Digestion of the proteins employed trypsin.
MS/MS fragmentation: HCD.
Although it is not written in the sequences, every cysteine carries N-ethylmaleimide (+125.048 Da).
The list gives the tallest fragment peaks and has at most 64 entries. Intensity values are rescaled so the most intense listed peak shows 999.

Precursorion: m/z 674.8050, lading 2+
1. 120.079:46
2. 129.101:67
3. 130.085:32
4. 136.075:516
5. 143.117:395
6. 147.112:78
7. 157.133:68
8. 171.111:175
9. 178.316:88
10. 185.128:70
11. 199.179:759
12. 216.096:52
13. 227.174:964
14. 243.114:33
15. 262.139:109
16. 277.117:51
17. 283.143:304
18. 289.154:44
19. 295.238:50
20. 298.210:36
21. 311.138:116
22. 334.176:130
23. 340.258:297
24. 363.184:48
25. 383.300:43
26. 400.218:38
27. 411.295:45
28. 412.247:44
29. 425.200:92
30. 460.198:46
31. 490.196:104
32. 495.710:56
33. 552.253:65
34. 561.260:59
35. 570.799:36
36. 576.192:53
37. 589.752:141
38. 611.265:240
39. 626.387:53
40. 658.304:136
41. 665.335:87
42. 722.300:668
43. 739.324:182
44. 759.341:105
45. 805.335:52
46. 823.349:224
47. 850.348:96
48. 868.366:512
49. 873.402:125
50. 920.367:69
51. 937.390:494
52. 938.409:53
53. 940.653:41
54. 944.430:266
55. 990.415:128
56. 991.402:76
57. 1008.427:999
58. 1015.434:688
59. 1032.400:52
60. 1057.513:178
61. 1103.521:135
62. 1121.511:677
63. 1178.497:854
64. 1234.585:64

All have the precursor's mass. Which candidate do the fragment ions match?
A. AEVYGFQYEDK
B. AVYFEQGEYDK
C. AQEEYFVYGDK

AVYFEQGEYDK, choice B. b and y ions that find a matching peak: 2 for A, 11 for B and 2 for C.

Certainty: secure, 99%
Peak labels:
120.079: imm(F)
129.101: y1-H2O
130.085: y1-NH3
136.075: imm(Y)
143.117: a2
147.112: y1
171.111: b2
262.139: y2
334.176: b3
425.200: y3
589.752: y9++
611.265: y5
722.300: y6-NH3
739.324: y6
850.348: y7-H2O
868.366: y7
1015.434: y8
1178.497: y9